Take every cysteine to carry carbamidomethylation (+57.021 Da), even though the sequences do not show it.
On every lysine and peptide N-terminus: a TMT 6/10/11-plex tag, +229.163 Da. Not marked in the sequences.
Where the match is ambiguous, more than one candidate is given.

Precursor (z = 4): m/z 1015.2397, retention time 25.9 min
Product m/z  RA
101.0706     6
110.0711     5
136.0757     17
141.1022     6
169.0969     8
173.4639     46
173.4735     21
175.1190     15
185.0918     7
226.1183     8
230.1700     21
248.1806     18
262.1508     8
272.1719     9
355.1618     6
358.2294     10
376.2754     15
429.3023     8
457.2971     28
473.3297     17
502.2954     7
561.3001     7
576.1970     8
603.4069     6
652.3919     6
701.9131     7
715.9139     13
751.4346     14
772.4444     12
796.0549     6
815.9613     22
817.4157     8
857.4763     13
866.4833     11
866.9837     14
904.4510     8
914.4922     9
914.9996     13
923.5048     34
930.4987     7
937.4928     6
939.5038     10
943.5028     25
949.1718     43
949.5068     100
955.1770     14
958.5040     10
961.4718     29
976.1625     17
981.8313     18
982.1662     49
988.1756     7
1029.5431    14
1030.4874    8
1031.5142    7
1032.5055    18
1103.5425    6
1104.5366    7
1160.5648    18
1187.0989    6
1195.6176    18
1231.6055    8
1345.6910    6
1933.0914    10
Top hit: SVKDDVLSQAETNPDTM[Oxidation]DYDQAGAAGSQQGLESR, confident
Calculated monoisotopic mass: 4056.9224 Da; Share of listed intensity explained: 36%; Backbone bonds with an ion: 17 of 33; Neutral mass: 4056.930 Da; Peptide ends: one end was not made by the enzyme; Residues the ladder does not order: S1-D5, V6-Q9, P14-D15, T16-Q21, G30-E32
Peak labels: b13++ at 923.50; y9+ at 961.47; b11++ at 815.96; whole tag at 230.17; y10+ at 1032.51; y12+ at 1160.56; imm(Y) at 136.08; y1+ at 175.12; b10++ at 751.43; b15++ at 1029.54; b12++ isotope at 866.98; b12-H2O++ at 857.48; b13-NH3++ at 915.00; b9++ at 715.91; b12++ at 866.48; b13-H2O++ at 914.49; y13+ at 1231.61; internal-PDTM[Oxidation]D at 576.20; y8+ at 904.45; y7+ at 817.42; y2+ at 262.15; y5+ at 561.30; y11+ isotope at 1104.54; b5++ at 502.30; y11+ at 1103.54; imm(Q) at 101.07

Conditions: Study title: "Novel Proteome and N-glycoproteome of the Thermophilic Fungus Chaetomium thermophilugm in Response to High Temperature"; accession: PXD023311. Sample organism: Thermochaetoides thermophila. Experimental condition: strain: CGMCC 3.17990; material: mycelium; medium: CCM medium; time: 3 days growth; temperature: 30, 50 and 55 °C mixed in one TMT set; fraction: 2. For digestion, trypsin was used. Which instrument and fragmentation? Q Exactive Plus and HCD.